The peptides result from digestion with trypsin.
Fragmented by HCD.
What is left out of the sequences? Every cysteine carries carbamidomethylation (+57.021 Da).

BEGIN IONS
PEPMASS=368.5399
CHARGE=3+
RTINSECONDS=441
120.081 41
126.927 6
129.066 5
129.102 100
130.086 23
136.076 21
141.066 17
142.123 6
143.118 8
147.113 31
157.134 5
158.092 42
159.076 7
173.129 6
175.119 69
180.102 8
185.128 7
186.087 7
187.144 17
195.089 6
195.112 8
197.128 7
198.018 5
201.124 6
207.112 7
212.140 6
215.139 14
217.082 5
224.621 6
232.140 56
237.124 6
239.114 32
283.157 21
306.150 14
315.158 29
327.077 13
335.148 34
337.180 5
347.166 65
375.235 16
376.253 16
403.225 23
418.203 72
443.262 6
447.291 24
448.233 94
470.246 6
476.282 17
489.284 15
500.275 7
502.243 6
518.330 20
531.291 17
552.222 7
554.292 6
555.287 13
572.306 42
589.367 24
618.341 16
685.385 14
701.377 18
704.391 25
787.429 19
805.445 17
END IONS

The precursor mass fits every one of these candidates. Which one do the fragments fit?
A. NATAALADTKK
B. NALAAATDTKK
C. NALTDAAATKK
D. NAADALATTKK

Candidate C, NALTDAAATKK. Matches (b and y ions) = 3 for A, 5 for B, 9 for C and 3 for D.

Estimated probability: 99%
Peak labels: 129.102 [y1-H2O] | 158.092 [a2] | 147.113 [y1] | 704.391 [y7] | 447.291 [y4] | 589.367 [y6] | 130.086 [y1-NH3] | 403.225 [y8^2] | 518.330 [y5] | 787.429 [y8-H2O] | 805.445 [y8] | 376.253 [y3] | 186.087 [b2] | 470.246 [b10-H2O^2]